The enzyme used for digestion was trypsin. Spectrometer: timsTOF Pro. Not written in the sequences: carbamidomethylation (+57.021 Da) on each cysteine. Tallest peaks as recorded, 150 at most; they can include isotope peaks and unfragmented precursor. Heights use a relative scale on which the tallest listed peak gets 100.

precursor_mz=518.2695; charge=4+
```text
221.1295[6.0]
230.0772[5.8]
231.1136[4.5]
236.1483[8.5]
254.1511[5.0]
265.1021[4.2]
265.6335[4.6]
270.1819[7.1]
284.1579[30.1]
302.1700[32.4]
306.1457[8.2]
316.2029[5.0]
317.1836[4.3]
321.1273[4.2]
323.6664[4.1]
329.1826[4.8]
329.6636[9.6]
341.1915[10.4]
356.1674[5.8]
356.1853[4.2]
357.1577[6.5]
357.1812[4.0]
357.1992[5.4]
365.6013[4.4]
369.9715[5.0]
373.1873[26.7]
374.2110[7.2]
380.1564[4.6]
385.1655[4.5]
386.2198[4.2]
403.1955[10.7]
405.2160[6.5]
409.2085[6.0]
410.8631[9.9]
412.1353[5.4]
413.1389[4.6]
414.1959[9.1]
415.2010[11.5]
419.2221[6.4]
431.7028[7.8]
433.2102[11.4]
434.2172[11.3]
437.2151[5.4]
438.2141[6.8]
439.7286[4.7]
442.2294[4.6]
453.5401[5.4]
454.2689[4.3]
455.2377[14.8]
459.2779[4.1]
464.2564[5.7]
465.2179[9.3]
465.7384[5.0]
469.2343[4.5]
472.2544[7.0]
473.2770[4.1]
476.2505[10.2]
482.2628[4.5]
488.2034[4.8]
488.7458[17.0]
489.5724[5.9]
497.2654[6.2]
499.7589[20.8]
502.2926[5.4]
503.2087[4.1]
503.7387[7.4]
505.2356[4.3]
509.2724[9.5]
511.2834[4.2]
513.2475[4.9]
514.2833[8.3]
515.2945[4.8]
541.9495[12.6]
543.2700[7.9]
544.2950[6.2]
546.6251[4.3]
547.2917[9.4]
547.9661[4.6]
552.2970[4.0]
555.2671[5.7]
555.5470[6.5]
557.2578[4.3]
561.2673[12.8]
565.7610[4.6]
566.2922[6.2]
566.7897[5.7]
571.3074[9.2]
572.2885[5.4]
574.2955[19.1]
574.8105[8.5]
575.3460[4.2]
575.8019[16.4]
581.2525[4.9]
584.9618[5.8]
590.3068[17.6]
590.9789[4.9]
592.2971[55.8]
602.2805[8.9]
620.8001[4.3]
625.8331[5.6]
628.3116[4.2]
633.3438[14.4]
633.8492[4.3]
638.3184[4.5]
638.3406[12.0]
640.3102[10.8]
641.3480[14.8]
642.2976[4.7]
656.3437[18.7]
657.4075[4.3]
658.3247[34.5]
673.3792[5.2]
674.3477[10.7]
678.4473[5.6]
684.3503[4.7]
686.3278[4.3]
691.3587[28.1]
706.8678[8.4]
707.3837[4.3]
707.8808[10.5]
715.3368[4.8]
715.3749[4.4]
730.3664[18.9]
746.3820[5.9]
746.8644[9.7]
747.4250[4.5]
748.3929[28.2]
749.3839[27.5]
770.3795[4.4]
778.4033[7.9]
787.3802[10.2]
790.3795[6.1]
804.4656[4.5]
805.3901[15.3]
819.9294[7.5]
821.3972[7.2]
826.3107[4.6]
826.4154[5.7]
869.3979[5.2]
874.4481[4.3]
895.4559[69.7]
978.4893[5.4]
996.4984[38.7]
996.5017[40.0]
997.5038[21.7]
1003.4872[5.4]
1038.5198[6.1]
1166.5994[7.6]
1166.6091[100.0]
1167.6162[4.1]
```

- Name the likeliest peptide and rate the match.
  STIMPQFVGLTFGVHNGHK (confidence 99%)

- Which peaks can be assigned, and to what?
  - 341.1915: y_3
- 455.2377: y_4
- 592.2971: y_5
- 691.3587: y_6
- 748.3929: y_7
- 895.4559: y_8
- 996.5017: y_9
- 1166.6091: y_11
- 633.3438: y_12++
- 706.8678: y_13++
- 514.2833: y_14+++
- 546.6251: y_15+++
- 590.3068: y_16+++
- 302.1700: b_3
- 433.2102: b_4
- 658.3247: b_6
- 805.3901: b_7
- 438.2141: y_4-NH3
- 674.3477: y_6-NH3
- 978.4893: y_9-H2O
- 574.8105: y_11-H2O++
- 284.1579: b_3-H2O
- 415.2010: b_4-H2O
- 640.3102: b_6-H2O
- 787.3802: b_7-H2O
- 405.2160: a_4
- 270.1819: internal VGL
- 306.1457: internal TFG
- 357.1577: internal MPQ
- 373.1873: internal PQF
- 472.2544: internal PQFV
- 633.8492: y_12++ isotope
- 997.5038: y_9 isotope
- 1167.6162: y_11 isotope

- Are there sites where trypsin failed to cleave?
  The peptide contains none.

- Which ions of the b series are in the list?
  b3, b4, b6 and b7.

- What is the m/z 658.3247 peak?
  The peak at m/z 658.3247 is assigned to b_6, which represents the first 6 residues (STIMPQ), charge 1+.

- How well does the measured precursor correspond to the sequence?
  Theoretical m/z 518.2702; mass error -1.3 ppm.